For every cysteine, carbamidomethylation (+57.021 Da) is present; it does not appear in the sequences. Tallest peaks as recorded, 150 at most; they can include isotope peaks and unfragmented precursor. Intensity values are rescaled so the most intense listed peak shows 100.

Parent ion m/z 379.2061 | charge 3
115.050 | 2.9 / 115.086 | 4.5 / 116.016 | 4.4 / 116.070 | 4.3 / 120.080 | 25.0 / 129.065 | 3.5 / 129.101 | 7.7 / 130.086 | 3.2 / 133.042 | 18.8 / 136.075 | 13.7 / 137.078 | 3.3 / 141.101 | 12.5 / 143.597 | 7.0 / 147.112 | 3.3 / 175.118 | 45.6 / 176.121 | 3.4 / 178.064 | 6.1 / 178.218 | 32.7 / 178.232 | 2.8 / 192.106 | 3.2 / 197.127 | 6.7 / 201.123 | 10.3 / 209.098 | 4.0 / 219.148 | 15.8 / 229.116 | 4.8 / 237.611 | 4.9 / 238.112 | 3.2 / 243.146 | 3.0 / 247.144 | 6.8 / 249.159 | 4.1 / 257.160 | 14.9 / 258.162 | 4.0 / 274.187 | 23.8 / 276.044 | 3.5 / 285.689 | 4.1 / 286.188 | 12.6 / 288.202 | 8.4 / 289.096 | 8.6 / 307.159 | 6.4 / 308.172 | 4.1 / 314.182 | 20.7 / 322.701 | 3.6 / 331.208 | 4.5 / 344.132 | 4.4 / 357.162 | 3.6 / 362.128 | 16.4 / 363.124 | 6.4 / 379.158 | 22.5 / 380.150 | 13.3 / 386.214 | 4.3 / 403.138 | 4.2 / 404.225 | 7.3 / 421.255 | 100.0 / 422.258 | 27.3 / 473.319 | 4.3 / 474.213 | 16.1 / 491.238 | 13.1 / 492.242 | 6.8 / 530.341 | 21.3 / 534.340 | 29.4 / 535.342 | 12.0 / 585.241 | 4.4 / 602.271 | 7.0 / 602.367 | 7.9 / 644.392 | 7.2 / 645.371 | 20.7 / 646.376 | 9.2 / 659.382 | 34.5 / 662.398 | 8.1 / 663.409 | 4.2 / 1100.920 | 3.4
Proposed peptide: K[GG]ACQIFVR (99%)
Molecular formula: C49H82N16O13S | Calculated monoisotopic mass: 1134.5968 Da | Error: -0.3 ppm | Intensity explained: 56% | Protein: Heterogeneous nuclear ribonucleoprotein M (HNRNPM, P52272) | Location: 651-658 | Species: Homo sapiens | Observed mass: 1134.596 Da | Residues whose order the peaks leave open: K1-A2
Fragment matches: 421.255 [y3], 175.118 [y1], 534.340 [y4], 422.258 [y3 iso1], 120.080 [immonium F], 274.187 [y2], 645.371 [y5-NH3], 314.182 [b2], 133.042 [immonium C(cam)], 474.213 [b3], 219.148 [internal FV-CO], 257.160 [y2-NH3], 286.188 [a2], 535.342 [y4 iso1], 646.376 [y5-NH3 iso1], 289.096 [internal CQ], 662.398 [y5], 404.225 [y3-NH3], 602.271 [b4], 247.144 [internal FV], 237.611 [b3++], 585.241 [b4-NH3], 258.162 [y2-NH3 iso1], 176.121 [y1 iso1], 238.112 [b3++ iso1]

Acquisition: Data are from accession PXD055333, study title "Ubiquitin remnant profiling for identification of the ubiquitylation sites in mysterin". Sample species: Homo sapiens. The sample: strain: HEK293T; material: cells; genotype: mysterin RING finger mutant (H4014N) overexpression; extract: K-ε-GG ubiquitin remnant peptide enrichment. Digestion enzyme: trypsin. Instrument: Orbitrap Fusion Lumos, HCD.